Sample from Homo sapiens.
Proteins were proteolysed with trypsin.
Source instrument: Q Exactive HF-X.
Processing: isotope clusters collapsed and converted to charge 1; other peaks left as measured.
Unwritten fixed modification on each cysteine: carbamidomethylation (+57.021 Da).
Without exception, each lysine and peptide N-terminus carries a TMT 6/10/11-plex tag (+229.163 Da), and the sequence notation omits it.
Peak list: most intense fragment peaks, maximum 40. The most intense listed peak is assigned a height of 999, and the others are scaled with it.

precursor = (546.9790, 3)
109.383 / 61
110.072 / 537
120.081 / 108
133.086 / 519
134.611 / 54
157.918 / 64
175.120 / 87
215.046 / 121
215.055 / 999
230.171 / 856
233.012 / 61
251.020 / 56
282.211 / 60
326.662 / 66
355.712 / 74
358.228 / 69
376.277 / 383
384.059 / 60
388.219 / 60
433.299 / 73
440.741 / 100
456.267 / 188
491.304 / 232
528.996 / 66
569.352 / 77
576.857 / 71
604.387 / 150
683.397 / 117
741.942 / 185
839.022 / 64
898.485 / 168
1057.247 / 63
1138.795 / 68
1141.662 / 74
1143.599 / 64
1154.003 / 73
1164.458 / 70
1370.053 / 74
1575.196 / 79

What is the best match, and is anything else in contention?
PEINTNHLDK (99%)

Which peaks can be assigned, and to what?
110.072 imm(H)
230.171 whole tag
376.277 y1
456.267 b2
491.304 y2
569.352 b3
604.387 y3
683.397 b4
898.485 b6

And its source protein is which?
Isopentenyl-diphosphate Delta-isomerase 1 (IDI1, Q13907), residues 2 to 11.

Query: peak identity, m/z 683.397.
The ion at m/z 683.397 is b4, corresponding to the first 4 residues (PEIN), charge 1+.

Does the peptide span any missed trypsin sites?
Zero.

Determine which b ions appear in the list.
b2, b3, b4 and b6.